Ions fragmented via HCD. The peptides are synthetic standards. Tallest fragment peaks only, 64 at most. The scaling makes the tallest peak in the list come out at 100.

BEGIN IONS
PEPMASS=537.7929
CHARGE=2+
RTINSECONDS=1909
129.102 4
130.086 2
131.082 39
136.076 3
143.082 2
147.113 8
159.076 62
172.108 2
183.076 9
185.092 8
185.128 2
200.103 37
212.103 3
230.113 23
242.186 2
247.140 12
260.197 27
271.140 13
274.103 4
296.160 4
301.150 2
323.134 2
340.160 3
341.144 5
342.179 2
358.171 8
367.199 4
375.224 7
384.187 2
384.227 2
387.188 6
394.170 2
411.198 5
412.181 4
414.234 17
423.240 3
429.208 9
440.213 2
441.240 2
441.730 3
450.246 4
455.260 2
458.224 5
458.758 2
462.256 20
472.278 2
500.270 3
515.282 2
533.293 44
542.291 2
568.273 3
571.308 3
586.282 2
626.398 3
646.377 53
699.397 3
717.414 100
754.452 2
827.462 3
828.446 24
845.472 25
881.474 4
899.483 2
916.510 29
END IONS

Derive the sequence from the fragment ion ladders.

The precursor has m/z 537.7929 and charge 2+, which gives a neutral mass of 1073.571 Da.

Beginning at water plus a proton (19.018), read the y ions from the C-terminus:
y1 147.113: +128.095 = K
y2 260.197: +113.084 = L/I
y3 375.224: +115.027 = D
y4 462.256: +87.032 = S
y5 533.293: +71.037 = A
y6 646.377: +113.084 = L/I
y7 717.414: +71.037 = A
y8 845.472: +128.058 = Q
y9 916.510: +71.038 = A
Subtract the last y ion from the whole peptide (MH+): 158.07 = a gap that may be A + S, or G + T (this step gives no order)

b ladder (N-terminus first), start = proton (1.007):
b2 159.076: +158.069 = a gap that may be A + S, or G + T (this step gives no order)
b3 230.113: +71.037 = A
b4 358.171: +128.058 = Q
b5 429.208: +71.037 = A
b6 542.291: +113.083 = L/I

So far the sequence reads {158.069}AQALASDLK, with masses in place of the unread parts. Each L may be isoleucine.

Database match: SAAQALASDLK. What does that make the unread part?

- SA: calculated 158.069, observed 158.069
Calculated mass 1073.572 Da; observed 1073.571 Da.

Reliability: very strong, 99%
Explained peaks: y1-H2O at 129.102 | y1-NH3 at 130.086 | a2 at 131.082 | internal-AA at 143.082 | y1 at 147.113 | b2 at 159.076 | internal-AQ-CO at 172.108 | internal-AL at 185.128 | internal-AQ at 200.103 | b3-H2O at 212.103 | b3 at 230.113 | y2-H2O at 242.186 | y2 at 260.197 | internal-AAQ at 271.140 | internal-ASD at 274.103 | b4-H2O at 340.160 | b4-NH3 at 341.144 | internal-AAQA at 342.179 | b4 at 358.171 | y3 at 375.224 | internal-AQAL at 384.227 | internal-LASD at 387.188 | b5-H2O at 411.198 | b5-NH3 at 412.181 | y8-H2O++ at 414.234 | y8++ at 423.240 | b5 at 429.208 | y9-NH3++ at 450.246 | y9++ at 458.758 | y4 at 462.256 | y5-H2O at 515.282 | y5 at 533.293 | b6 at 542.291 | y6 at 646.377 | y7-H2O at 699.397 | y7 at 717.414 | y8-H2O at 827.462 | y8-NH3 at 828.446 | y8 at 845.472 | y9-NH3 at 899.483 | y9 at 916.510